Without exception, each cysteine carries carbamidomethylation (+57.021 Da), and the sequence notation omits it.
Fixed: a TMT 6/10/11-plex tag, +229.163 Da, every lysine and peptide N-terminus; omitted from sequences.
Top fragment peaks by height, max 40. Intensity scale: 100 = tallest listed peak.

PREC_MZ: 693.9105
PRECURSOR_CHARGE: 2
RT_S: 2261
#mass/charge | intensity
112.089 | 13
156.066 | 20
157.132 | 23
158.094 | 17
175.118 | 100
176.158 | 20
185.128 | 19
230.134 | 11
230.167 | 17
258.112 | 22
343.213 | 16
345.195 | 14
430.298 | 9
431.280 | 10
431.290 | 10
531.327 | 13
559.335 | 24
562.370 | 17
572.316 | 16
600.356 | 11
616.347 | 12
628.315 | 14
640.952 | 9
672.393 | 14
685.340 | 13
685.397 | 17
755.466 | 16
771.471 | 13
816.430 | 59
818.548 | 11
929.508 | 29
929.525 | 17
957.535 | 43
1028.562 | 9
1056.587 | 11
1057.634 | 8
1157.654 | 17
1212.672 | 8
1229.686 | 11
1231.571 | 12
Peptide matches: {"TVEGEALVLAR": "firm"}
Mods: only the fixed ones
Chemical formula: C58[13C]4H108N15[15N]O19
Calculated mass: 1385.8081 Da
Mass error: -1.2 ppm
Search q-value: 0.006
Order not shown by the fragments: E5-A6, L9-A10
Matched peaks: {"int. AL-CO": 157.132, "y1-NH3+": 158.094, "y1+": 175.118, "int. AL": 185.128, "cleaved tag": 230.167, "a3+": 531.327, "b3+": 559.335, "b4+": 616.347, "p-NH3++": 685.397, "y7+": 771.471, "b6+": 816.430, "b7+": 929.508, "y9+": 957.535, "b8+": 1028.562, "y10+": 1056.587}

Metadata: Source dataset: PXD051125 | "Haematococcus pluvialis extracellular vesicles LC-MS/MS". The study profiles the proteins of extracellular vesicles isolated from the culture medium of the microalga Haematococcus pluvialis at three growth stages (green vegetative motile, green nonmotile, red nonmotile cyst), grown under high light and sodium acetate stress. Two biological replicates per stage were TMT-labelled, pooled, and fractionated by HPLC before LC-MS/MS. Experimental condition: organism: Haematococcus pluvialis; material: extracellular vesicles from culture medium; treatment: high light (350 µmol/m2/s) and sodium acetate (45 mM) stress; extract: exosome protein extraction kit, tryptic peptides; method: TMT labelling, HPLC fractionation, LC-MS/MS. Proteins were subjected to digestion with trypsin.